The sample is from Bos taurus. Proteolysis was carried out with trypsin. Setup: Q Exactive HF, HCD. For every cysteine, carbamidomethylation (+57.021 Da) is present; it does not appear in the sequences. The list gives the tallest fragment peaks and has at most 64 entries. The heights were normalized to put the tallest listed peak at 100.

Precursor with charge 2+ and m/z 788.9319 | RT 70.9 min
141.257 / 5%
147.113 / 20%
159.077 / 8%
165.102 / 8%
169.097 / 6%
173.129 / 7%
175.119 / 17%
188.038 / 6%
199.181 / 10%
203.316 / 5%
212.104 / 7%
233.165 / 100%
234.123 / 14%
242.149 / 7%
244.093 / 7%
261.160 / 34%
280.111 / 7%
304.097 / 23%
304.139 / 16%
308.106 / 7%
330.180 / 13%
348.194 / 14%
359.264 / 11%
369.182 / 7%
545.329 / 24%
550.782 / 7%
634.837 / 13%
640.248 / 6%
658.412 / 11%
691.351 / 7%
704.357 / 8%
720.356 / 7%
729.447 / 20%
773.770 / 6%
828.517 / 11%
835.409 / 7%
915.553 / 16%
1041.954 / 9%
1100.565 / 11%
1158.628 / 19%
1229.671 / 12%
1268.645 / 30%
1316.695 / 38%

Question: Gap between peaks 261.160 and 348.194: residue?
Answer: Here the gap is 87.034, a match for serine (S) with its residue mass of 87.032.

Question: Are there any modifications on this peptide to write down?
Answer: No modification to report.

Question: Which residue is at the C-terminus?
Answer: K, lysine.

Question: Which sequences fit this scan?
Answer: FISADQSVALGELVK
How sure: firm
Lower-ranked matches: nothing close

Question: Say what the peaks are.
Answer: 147.113 is y1, 159.077 is internal-SA, 233.165 is a2, 242.149 is internal-ALG, 244.093 is internal-DQ, 261.160 is b2, 330.180 is b3-H2O, 348.194 is b3, 359.264 is y3, 545.329 is y5, 658.412 is y6, 729.447 is y7, 828.517 is y8, 915.553 is y9, 1158.628 is y11, 1229.671 is y12, 1316.695 is y13

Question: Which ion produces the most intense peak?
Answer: m/z 233.165 is due to a2, that is, the first 2 residues (FI), charge 1+, minus CO.

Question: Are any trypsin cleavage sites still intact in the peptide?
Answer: There are none.

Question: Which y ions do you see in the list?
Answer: y1, y3, y5, y6, y7, y8, y9, y11, y12 and y13.

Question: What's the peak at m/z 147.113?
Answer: m/z 147.113 is y1: the last residue (K), charge 1+.